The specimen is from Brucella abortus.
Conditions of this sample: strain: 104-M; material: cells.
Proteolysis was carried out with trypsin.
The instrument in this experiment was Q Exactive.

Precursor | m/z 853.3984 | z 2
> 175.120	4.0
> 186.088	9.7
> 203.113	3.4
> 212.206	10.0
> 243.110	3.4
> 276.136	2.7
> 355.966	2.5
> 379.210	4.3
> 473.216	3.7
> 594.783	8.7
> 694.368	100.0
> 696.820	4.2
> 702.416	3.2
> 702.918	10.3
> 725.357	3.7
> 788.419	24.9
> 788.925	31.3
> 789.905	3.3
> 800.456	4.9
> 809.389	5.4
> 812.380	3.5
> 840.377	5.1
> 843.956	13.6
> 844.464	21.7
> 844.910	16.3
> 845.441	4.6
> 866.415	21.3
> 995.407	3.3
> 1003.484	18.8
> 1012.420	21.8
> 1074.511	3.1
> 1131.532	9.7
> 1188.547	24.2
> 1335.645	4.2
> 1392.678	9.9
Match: AGGQGFGGAHGDPFAGFR
Posterior probability: 0.99
Explained intensity: 61%; Bonds covered: 12 of 17; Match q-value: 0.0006; Protein's organism: Brucella abortus; Neutral mass: 1704.782 Da; Peptide ends: one end was not made by the enzyme
Peak annotations: y1 = 175.120, b3 = 186.088, int GGQ = 243.110, int FAG = 276.136, y3 = 379.210, y12^2 = 594.783, y6 = 694.368, y14^2 = 696.820, y7 = 809.389, a10 = 812.380, b10 = 840.377, y8 = 866.415, b12-NH3 = 995.407, y9 = 1003.484, b12 = 1012.420, y10 = 1074.511, y11 = 1131.532, y12 = 1188.547, y13 = 1335.645